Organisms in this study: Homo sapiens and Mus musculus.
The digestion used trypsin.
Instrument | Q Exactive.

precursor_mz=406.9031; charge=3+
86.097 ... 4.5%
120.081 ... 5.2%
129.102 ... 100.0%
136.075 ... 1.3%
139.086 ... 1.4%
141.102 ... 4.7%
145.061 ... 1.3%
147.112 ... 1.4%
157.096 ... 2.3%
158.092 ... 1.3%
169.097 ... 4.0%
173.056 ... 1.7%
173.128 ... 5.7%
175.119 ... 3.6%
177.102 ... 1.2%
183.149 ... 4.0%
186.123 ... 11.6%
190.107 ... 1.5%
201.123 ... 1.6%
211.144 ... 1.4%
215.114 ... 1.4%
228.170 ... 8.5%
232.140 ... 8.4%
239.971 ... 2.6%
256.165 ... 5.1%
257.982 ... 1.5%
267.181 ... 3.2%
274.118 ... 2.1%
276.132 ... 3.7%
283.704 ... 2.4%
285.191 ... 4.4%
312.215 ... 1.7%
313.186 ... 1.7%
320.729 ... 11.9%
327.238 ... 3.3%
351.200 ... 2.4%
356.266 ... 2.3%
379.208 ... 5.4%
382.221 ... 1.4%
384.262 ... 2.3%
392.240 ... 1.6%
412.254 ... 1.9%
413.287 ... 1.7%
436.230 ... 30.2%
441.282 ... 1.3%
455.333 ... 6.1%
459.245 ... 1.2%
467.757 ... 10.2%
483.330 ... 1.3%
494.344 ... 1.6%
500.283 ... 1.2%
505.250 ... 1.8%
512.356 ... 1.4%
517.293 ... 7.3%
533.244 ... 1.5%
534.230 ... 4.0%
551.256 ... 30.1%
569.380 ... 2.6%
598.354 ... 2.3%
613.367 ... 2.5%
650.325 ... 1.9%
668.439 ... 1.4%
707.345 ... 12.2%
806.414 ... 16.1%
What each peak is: 175.119 -> y1 +R, 650.325 -> y5, 707.345 -> y6 +G, 512.356 -> b5, 569.380 -> b6 +G, 285.191 -> b6(2+), 158.092 -> y1-NH3, 494.344 -> b5-H2O, 86.097 -> immonium L/I, 120.081 -> immonium F
Suggested sequence: KIAKAGQEFAR, strong, 90%
Formula: C54H91N17O15 | Theoretical neutral mass: 1217.6881 Da | Mass error: -0.5 ppm | Explained intensity: 10% | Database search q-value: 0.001